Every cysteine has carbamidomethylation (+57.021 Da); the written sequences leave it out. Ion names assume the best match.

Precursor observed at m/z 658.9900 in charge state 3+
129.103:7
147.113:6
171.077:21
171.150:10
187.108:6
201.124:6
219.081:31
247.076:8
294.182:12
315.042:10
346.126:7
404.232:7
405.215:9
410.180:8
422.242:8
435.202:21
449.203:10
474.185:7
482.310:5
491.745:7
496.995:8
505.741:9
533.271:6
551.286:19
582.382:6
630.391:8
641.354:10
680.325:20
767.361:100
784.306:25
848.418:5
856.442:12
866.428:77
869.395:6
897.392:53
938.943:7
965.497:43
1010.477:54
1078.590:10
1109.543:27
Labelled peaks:
m/z 147.113: y1+
m/z 294.182: y2+
m/z 422.242: y3+
m/z 551.286: y4+
m/z 680.325: y5+
m/z 767.361: y6+
m/z 866.428: y7+
m/z 965.497: y8+
m/z 1078.590: y9+
m/z 247.076: b2+
m/z 784.306: b7+
m/z 897.392: b8+
m/z 449.203: b8++
m/z 1010.477: b9+
m/z 505.741: b9++
m/z 1109.543: b10+
m/z 129.103: y1-H2O+
m/z 404.232: y3-H2O+
m/z 405.215: y3-NH3+
m/z 533.271: y4-H2O+
m/z 848.418: y7-H2O+
m/z 856.442: y15-NH3++
m/z 219.081: a2+
m/z 869.395: a8+
m/z 187.108: int. VS
m/z 346.126: int. SEE
m/z 410.180: int. QGSH
m/z 474.185: int. SEEQ
Match: DMQGSHQLLVVSEEQFK [90%]
PTMs: none; Chemical formula: C85H135N23O29S; Calculated mass: 1973.9517 Da; Precursor mass error: -1.8 ppm; Protein's organism: Homo sapiens; Neutral mass: 1973.948 Da; Order taken from the database: D1-M2, Q3-Q7

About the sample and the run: The sample comes from Homo sapiens. The method of fragmentation was HCD.